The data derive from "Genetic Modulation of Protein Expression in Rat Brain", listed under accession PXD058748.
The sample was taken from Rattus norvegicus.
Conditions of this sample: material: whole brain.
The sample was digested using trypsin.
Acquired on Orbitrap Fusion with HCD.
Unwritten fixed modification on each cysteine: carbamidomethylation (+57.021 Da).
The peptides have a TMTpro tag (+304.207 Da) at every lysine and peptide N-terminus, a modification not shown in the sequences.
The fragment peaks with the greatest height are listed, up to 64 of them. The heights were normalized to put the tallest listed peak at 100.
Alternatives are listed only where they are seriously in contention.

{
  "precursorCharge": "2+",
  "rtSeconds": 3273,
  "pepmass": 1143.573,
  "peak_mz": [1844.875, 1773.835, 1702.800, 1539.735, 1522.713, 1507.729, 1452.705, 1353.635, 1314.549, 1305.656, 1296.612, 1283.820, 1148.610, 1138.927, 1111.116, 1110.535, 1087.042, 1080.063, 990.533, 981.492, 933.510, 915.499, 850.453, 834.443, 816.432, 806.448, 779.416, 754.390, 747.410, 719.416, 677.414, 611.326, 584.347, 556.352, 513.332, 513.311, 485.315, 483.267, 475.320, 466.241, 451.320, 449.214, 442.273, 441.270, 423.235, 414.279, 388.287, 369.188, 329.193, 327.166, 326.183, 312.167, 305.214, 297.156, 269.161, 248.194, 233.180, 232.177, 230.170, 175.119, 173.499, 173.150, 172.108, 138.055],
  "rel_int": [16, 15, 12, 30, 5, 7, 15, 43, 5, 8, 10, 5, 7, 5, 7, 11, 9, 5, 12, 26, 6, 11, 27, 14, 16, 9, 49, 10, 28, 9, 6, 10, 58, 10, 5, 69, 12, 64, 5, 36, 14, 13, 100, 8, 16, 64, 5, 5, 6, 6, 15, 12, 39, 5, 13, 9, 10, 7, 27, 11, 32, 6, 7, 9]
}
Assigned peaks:
ion	m/z
y1	175.119
internal-APAG	297.156
cleaved tag	305.214
y3-NH3	312.167
y3	329.193
y4-NH3	369.188
a1	414.279
b1	442.273
y5-NH3	466.241
y5	483.267
a2	485.315
b2	513.311
a3	556.352
b3	584.347
y7	611.326
a4	719.416
b4	747.410
y9	779.416
a5	806.448
b5-H2O	816.432
b5	834.443
y10	850.453
b6-H2O	915.499
b6	933.510
y11	981.492
b7	990.533
y12	1110.535
y13	1296.612
b9	1305.656
y14	1353.635
y15	1452.705
b11	1507.729
y16-NH3	1522.713
y16	1539.735
y17	1702.800
y18	1773.835
y19	1844.875
Assignment: HAAYSVGWEMAPAGAPGPGR 0.99
Modifications: only the fixed ones
Formula: C96[13C]7H153N27[15N]2O28S
Share of listed intensity explained: 77%
Bond coverage: 15 of 19
Protein match: Immunoglobulin superfamily member 8 (Igsf8, A0A8I6ANQ3)
Residues: 386-405
Species: Rattus norvegicus
Observed mass: 2285.131 Da